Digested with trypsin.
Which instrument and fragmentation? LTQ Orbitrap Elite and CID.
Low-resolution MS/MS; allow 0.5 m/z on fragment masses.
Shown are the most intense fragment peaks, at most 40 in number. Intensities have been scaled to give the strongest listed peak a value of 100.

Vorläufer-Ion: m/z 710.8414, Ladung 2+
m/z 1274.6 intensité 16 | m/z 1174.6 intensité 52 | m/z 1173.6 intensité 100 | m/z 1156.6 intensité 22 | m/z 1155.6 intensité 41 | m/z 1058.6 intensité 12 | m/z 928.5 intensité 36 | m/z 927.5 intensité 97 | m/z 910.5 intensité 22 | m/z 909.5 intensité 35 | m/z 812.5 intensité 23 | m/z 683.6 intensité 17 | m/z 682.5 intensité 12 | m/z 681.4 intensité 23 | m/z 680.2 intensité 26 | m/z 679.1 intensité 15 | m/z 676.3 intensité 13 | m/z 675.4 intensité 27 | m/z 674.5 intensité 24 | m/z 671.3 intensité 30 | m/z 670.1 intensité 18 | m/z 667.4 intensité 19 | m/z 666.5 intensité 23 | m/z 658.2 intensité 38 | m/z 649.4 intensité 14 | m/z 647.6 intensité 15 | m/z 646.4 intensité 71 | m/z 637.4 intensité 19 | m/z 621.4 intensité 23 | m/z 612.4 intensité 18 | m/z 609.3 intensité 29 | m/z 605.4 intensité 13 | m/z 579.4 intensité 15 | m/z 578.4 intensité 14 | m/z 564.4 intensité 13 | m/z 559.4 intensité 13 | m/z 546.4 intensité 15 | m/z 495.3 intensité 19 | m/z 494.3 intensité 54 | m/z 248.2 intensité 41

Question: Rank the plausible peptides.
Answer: EREAGGVLDMDTK
Certainty: 0.99

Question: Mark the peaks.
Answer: 248.2 [y(2)] | 494.3 [y(4)] | 495.3 [y(4) M+1] | 559.4 [y(11)-H2O++] | 609.3 [y(5)] | 646.4 [y(12)++] | 812.5 [b(8)] | 909.5 [b(9)-H2O] | 927.5 [b(9)] | 928.5 [b(9) M+1] | 1058.6 [b(10)] | 1155.6 [b(11)-H2O] | 1173.6 [b(11)] | 1174.6 [b(11) M+1] | 1274.6 [b(12)]

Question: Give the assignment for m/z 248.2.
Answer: The m/z 248.2 peak is y(2), meaning the last 2 residues (TK), charge 1+.

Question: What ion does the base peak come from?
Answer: The peak at m/z 1173.6 is assigned to b(11), which represents the first 11 residues (EREAGGVLDMD), charge 1+.